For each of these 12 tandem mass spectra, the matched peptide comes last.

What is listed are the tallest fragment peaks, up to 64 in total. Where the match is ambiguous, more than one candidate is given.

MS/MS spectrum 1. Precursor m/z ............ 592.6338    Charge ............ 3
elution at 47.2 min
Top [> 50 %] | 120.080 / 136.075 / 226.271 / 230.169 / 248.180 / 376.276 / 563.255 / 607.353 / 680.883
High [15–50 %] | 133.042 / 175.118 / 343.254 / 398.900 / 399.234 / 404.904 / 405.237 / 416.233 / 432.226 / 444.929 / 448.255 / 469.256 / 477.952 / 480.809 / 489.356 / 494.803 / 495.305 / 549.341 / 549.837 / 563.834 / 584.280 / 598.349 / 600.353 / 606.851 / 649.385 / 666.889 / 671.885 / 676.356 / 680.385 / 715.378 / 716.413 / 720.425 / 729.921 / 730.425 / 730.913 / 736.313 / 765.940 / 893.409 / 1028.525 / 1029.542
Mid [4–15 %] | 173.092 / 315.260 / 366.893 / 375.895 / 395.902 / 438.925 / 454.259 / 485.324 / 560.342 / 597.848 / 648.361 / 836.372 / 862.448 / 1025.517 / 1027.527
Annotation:
133.042 imm(C(cam))
136.075 imm(Y)
230.169 whole tag
376.276 y1
432.226 b2
489.356 y2
649.385 y3
676.356 b4
720.425 y4
836.372 b5
893.409 b6
First choice: [TMT6plex]-SDMIC[Carbamidomethyl]GYAC[Carbamidomethyl]LK[TMT6plex]
Probability: 0.99
Close rivals: -
Mods: a TMT 6/10/11-plex tag on the N-terminus, carbamidomethylation on C5, carbamidomethylation on C9 and a TMT 6/10/11-plex tag on K11 | Theoretical neutral mass: 1774.8822 Da | Error: -1.5 ppm | Stretches of unproven order: S1-D2, M3-I4

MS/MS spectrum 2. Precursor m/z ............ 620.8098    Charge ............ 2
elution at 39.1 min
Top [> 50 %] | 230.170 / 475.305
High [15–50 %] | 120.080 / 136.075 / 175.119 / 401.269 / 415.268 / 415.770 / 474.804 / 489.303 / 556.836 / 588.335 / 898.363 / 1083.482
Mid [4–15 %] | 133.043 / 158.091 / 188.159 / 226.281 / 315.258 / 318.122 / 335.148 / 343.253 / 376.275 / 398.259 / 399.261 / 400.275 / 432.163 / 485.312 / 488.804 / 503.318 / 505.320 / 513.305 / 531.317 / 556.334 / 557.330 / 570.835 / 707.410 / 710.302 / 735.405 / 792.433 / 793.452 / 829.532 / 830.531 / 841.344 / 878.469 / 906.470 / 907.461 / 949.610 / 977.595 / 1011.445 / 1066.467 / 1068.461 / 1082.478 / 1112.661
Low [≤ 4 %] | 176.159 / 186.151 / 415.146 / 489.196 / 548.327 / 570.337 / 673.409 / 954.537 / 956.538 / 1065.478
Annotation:
120.080 imm(F)
133.043 imm(C(cam))
158.091 y1-NH3
175.119 y1
230.170 whole tag
315.258 a1
318.122 y2-NH3
335.148 y2
343.253 b1
400.275 b2
432.163 y3-NH3
503.318 a3
513.305 b3-H2O
531.317 b3
588.335 b4
707.410 a5
710.302 y6
735.405 b5
792.433 b6
841.344 y7
878.469 a7
898.363 y8
906.470 b7
First choice: [TMT6plex]-LGMGFGNC[Carbamidomethyl]R
Probability: 0.99
Close rivals: -
Mods: a TMT 6/10/11-plex tag on the N-terminus and carbamidomethylation on C8 | Theoretical neutral mass: 1239.6055 Da | Error: -0.4 ppm | Stretches of unproven order: none

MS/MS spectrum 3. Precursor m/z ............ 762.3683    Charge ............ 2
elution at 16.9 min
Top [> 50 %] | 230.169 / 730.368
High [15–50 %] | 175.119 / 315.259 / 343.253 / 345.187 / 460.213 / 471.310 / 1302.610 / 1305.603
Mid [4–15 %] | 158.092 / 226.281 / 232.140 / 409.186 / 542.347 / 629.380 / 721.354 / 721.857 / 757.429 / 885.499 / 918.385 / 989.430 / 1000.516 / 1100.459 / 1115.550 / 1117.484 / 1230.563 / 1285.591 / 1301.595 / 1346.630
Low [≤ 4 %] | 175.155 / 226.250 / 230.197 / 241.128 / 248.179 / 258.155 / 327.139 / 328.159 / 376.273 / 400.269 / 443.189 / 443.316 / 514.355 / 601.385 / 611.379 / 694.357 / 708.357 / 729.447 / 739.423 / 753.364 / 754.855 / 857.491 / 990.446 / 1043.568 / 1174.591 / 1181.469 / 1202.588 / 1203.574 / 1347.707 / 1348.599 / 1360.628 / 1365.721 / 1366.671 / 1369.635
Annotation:
158.092 y1-NH3
175.119 y1
230.169 whole tag
258.155 y2-CH4SO
315.259 a1
343.253 b1
345.187 y3-CH4SO
409.186 y3
443.316 a2
460.213 y4-CH4SO
471.310 b2
514.355 a3
542.347 b3
601.385 a4
611.379 b4-H2O
629.380 b4
729.447 a5
730.368 precursor-CH4SO²⁺
739.423 b5-H2O
753.364 precursor-H2O²⁺
757.429 b5
885.499 b6
918.385 y8-CH4SO
989.430 y9-CH4SO
1000.516 b7
1115.550 b8
1117.484 y10-CH4SO
1174.591 a9
1181.469 y10
1202.588 b9
First choice: [TMT6plex]-IQASQQDDSM[Oxidation]R
Probability: 0.99
Close rivals: -
Mods: a TMT 6/10/11-plex tag on the N-terminus and oxidation on M10 | Theoretical neutral mass: 1522.7249 Da | Error: -1.8 ppm | Stretches of unproven order: none

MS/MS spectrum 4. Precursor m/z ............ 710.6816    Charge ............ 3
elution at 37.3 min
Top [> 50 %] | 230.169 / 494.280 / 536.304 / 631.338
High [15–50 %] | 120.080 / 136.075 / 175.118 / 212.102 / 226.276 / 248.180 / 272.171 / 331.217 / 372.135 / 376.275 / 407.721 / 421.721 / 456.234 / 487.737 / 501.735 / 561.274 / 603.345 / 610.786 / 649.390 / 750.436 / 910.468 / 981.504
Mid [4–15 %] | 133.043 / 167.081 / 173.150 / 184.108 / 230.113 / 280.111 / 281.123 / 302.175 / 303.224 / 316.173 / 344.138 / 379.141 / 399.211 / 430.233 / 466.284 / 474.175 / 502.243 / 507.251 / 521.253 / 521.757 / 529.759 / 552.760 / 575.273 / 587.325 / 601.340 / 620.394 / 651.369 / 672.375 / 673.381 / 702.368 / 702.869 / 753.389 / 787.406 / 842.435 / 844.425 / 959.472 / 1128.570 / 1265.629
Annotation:
120.080 imm(F)
133.043 imm(C(cam))
136.075 imm(Y)
184.108 int(PN-CO)
212.102 int(PN)
230.169 whole tag
303.224 a1
316.173 b3²⁺
331.217 b1
372.135 int(PNC[Carbamidomethyl])
376.275 y1
379.141 int(C[Carbamidomethyl]FA)
421.721 b5²⁺
466.284 a2
494.280 b2
501.735 b6²⁺
536.304 y2
575.273 b7²⁺
603.345 a3
610.786 b8²⁺
631.338 b3
649.390 y3
750.436 y4
842.435 b5
910.468 y5
981.504 y6
1128.570 y7
First choice: [TMT6plex]-TYHPNC[Carbamidomethyl]FAC[Carbamidomethyl]TIC[Carbamidomethyl]K[TMT6plex]
Probability: 0.99
Close rivals: -
Mods: a TMT 6/10/11-plex tag on the N-terminus, carbamidomethylation on C6, carbamidomethylation on C9, carbamidomethylation on C12 and a TMT 6/10/11-plex tag on K13 | Theoretical neutral mass: 2129.0262 Da | Error: -1.5 ppm | Stretches of unproven order: P4-N5

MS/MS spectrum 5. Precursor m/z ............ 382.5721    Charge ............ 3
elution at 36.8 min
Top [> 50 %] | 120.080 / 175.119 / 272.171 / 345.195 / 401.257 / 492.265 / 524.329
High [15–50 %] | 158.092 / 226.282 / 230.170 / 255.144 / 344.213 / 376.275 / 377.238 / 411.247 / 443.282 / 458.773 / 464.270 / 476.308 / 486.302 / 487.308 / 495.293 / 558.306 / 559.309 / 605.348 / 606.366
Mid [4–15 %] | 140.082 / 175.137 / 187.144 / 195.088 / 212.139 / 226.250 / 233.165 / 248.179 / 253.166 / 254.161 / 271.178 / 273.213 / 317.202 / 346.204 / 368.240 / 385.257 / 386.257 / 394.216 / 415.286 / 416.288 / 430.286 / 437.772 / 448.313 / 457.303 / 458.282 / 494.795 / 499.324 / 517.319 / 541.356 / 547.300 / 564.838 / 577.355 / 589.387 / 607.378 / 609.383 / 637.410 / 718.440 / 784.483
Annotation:
120.080 imm(F)
158.092 y1-NH3
175.119 y1
230.170 whole tag
254.161 y2-H2O
255.144 y2-NH3
272.171 y2
317.202 a1
345.195 b1
401.257 y6²⁺
411.247 y3-NH3
437.772 b5²⁺
464.270 a2
492.265 b2
524.329 y4-NH3
541.356 y4
577.355 a3
605.348 b3
637.410 y5-NH3
784.483 y6-NH3
First choice: [TMT6plex]-DFLLRPR
Probability: 0.99
Close rivals: -
Mods: a TMT 6/10/11-plex tag on the N-terminus | Theoretical neutral mass: 1144.6920 Da | Error: +2.2 ppm | Stretches of unproven order: L4-R5

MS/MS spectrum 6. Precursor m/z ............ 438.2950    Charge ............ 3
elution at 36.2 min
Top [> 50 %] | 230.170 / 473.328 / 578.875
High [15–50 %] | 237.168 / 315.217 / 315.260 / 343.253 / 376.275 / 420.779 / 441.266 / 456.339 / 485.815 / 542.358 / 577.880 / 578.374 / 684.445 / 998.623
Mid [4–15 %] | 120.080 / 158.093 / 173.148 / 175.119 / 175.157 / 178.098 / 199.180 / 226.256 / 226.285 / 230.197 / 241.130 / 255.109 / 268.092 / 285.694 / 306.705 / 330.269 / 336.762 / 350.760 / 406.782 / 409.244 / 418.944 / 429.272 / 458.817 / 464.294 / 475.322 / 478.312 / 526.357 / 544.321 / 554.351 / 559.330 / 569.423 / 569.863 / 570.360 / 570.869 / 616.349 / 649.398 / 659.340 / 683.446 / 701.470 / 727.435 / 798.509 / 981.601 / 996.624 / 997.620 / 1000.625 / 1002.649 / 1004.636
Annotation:
230.170 whole tag
237.168 y2²⁺
306.705 y3-NH3²⁺
315.217 y3²⁺
315.260 a1
343.253 b1
376.275 y1
420.779 b5²⁺
429.272 y5²⁺
456.339 b2
473.328 y2
485.815 y6²⁺
569.423 b3
684.445 b4
727.435 y4-NH3
First choice: [TMT6plex]-ILLDRPK[TMT6plex]
Probability: 0.99
Close rivals: -
Mods: a TMT 6/10/11-plex tag on the N-terminus and a TMT 6/10/11-plex tag on K7 | Theoretical neutral mass: 1311.8644 Da | Error: -0.9 ppm | Stretches of unproven order: none

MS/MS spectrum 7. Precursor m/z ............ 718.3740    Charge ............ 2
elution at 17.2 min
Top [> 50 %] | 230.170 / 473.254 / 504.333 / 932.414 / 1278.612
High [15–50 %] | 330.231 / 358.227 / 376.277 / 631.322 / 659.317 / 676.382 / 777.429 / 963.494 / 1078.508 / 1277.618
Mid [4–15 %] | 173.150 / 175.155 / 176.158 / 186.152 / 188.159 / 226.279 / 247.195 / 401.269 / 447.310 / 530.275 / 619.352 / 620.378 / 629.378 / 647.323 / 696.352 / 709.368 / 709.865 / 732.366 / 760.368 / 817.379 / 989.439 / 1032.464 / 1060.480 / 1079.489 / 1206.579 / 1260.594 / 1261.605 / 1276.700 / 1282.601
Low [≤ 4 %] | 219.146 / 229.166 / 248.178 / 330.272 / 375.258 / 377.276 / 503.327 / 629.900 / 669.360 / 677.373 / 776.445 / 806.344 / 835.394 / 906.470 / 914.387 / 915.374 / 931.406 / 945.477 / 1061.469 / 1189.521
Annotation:
230.170 whole tag
330.231 a1
358.227 b1
376.277 y1
447.310 y2
473.254 b2
504.333 y3
530.275 b3
619.352 y4
631.322 a4
659.317 b4
676.382 y5
709.368 precursor-H2O²⁺
709.865 precursor-NH3²⁺
732.366 a5
760.368 b5
777.429 y6
817.379 b6
906.470 y7
915.374 b7-NH3
932.414 b7
945.477 y8-H2O
963.494 y8
989.439 b8
1060.480 b9
1078.508 y9
First choice: [TMT6plex]-QDGETGDGAK[TMT6plex]
Probability: 0.99
Close rivals: -
Mods: a TMT 6/10/11-plex tag on the N-terminus and a TMT 6/10/11-plex tag on K10 | Theoretical neutral mass: 1434.7356 Da | Error: -1.5 ppm | Stretches of unproven order: none

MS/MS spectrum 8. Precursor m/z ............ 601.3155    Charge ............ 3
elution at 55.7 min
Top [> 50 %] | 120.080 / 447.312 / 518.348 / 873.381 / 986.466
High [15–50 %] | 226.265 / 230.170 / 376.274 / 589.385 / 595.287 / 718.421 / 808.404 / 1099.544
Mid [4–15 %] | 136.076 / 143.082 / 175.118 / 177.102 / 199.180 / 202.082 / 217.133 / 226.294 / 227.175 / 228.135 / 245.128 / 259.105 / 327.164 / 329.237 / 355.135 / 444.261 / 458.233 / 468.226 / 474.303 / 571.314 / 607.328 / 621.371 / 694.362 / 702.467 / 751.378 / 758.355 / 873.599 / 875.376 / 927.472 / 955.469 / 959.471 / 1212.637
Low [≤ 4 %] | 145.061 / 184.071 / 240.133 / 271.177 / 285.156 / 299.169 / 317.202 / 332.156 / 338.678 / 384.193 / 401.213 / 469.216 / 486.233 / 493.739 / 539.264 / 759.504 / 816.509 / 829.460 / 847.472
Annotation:
120.080 imm(F)
136.076 imm(Y)
175.118 y1
184.071 int(SGG-H2O)
202.082 int(SGG)
230.170 whole tag
271.177 y2-NH3
329.237 b1
444.261 b2
474.303 y4
607.328 b3
621.371 y5
694.362 b4
718.421 y6
751.378 b5
808.404 b6
829.460 y7-H2O
847.472 y7
927.472 a7
955.469 b7
First choice: [TMT6plex]-VDYSGGFEPFSVLR
Probability: 0.99
Close rivals: -
Mods: a TMT 6/10/11-plex tag on the N-terminus | Theoretical neutral mass: 1800.9249 Da | Error: -0.1 ppm | Stretches of unproven order: S11-L13

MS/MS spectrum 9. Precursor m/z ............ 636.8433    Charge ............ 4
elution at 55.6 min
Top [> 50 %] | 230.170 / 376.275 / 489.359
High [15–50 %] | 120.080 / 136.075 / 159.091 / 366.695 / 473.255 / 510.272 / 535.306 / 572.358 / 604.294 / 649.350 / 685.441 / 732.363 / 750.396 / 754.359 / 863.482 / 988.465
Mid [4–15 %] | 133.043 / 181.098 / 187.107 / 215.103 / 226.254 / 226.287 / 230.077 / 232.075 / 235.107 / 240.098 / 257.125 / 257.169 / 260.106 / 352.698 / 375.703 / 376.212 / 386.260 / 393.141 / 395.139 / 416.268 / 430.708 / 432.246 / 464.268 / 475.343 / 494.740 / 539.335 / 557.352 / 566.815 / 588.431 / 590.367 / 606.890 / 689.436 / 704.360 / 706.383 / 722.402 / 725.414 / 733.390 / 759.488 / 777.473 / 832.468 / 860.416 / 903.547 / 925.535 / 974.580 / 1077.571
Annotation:
120.080 imm(F)
133.043 imm(C(cam))
136.075 imm(Y)
187.107 int(VD-CO)
215.103 int(VD)
230.170 whole tag
232.075 int(C[Carbamidomethyl]A)
235.107 int(AY)
260.106 int(VC[Carbamidomethyl])
376.275 y1
395.139 int(C[Carbamidomethyl]AY)
464.268 b2
489.359 y2
535.306 b3
588.431 y3
649.350 b4
685.441 y4-NH3
722.402 a5
750.396 b5
759.488 y5
863.482 b6
903.547 y7
974.580 y8
1077.571 b8
First choice: [TMT6plex]-SFANTLVDVC[Carbamidomethyl]AYAGSGNVLK[TMT6plex]
Probability: 0.99
Close rivals: -
Mods: a TMT 6/10/11-plex tag on the N-terminus, carbamidomethylation on C10 and a TMT 6/10/11-plex tag on K20 | Theoretical neutral mass: 2543.3460 Da | Error: -0.7 ppm | Stretches of unproven order: S1-F2, V7-D8, V9-Y12, G14-S15, G16-N17

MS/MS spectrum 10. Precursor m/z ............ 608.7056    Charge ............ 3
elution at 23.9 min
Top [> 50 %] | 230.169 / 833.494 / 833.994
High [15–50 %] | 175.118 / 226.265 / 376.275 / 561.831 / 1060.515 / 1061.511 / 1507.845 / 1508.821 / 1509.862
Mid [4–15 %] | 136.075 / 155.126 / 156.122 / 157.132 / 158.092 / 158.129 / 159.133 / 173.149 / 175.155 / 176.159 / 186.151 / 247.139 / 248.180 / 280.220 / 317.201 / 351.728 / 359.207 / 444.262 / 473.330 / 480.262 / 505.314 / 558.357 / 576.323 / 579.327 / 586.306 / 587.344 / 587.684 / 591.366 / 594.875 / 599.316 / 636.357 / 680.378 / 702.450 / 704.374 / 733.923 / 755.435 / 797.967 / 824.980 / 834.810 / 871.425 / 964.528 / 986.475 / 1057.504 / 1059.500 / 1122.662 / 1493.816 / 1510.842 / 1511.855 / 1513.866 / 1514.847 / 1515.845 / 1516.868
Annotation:
230.169 whole tag
351.728 b2²⁺
376.275 y1
505.314 y2
561.831 y5²⁺
594.875 b4²⁺
636.357 y3
702.450 b2
1122.662 y5
First choice: [TMT6plex]-K[TMT6plex]DK[TMT6plex]EMEK[TMT6plex]
Probability: 0.90
Close rivals: -
Mods: a TMT 6/10/11-plex tag on the N-terminus, a TMT 6/10/11-plex tag on K1, a TMT 6/10/11-plex tag on K3 and a TMT 6/10/11-plex tag on K7 | Theoretical neutral mass: 1823.0998 Da | Error: -2.6 ppm | Stretches of unproven order: K1-D2, K3-E4

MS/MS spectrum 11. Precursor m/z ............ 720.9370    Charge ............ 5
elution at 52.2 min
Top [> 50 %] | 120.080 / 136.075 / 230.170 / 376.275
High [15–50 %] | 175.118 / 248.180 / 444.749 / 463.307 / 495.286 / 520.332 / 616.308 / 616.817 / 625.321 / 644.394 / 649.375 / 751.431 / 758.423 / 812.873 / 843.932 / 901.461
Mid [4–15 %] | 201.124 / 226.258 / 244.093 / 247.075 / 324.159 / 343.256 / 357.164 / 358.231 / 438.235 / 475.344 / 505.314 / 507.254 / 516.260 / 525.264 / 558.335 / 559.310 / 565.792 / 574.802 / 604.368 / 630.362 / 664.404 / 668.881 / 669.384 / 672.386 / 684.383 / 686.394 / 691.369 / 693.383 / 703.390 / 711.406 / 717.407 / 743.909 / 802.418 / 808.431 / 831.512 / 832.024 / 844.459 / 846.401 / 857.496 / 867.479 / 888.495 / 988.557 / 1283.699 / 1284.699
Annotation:
120.080 imm(F)
136.075 imm(Y)
201.124 int(VT)
230.170 whole tag
244.093 int(NE)
247.075 int(DM)
358.231 b1
376.275 y1
438.235 b6²⁺
463.307 y2
495.286 b2
516.260 b8-H2O²⁺
520.332 y3
525.264 b8²⁺
565.792 b9-H2O²⁺
574.802 b9²⁺
616.308 b10-H2O²⁺
616.817 b10-NH3²⁺
625.321 b10²⁺
649.375 y4
703.390 y5-NH3
812.873 b13²⁺
867.479 y6
First choice: [TMT6plex]-QHPPADSSVTMEDMNEYSNIEEFAEGSK[TMT6plex]
Probability: 0.90
Close rivals: -
Mods: a TMT 6/10/11-plex tag on the N-terminus and a TMT 6/10/11-plex tag on K28 | Theoretical neutral mass: 3599.6438 Da | Error: +1.3 ppm | Stretches of unproven order: P3-D6, M11-D13, M14-E22, F23-A24

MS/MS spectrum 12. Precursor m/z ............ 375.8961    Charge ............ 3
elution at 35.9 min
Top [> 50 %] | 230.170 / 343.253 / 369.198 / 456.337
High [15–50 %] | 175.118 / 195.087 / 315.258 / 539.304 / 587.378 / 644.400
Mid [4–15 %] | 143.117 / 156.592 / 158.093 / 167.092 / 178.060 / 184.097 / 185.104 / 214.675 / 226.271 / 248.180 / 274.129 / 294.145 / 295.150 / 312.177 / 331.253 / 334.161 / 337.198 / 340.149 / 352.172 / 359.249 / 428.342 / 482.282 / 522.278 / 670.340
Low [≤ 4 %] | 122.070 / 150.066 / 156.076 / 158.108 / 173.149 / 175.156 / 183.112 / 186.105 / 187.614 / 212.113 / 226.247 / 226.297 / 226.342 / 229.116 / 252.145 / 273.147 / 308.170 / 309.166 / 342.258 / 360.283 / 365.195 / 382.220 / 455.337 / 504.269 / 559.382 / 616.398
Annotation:
156.592 y2²⁺
158.093 y1-NH3
167.092 int(GH-CO)
175.118 y1
185.104 y3²⁺
195.087 int(GH)
230.170 whole tag
295.150 y2-NH3
308.170 int(IGH)
312.177 y2
315.258 a1
343.253 b1
352.172 y3-NH3
365.195 int(GIGH)
369.198 y3
428.342 a2
456.337 b2
482.282 y4
522.278 y5-NH3
539.304 y5
559.382 a3
587.378 b3
644.400 b4
670.340 y6
First choice: [TMT6plex]-LIMGIGHR
Probability: 0.99
Close rivals: -
Mods: a TMT 6/10/11-plex tag on the N-terminus | Theoretical neutral mass: 1124.6691 Da | Error: -2.4 ppm | Stretches of unproven order: none

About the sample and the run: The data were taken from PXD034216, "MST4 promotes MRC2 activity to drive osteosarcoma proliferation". Taxonomy: Homo sapiens. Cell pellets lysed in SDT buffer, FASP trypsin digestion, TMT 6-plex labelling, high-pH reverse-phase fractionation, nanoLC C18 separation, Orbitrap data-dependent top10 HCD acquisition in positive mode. Sample details: strain: SaOS-2; material: osteosarcoma cells; tmt mix: MST4 overexpression and empty vector control, three replicates each. Proteolytic enzyme: trypsin. The spectra come from Orbitrap Fusion, and fragmentation was by HCD.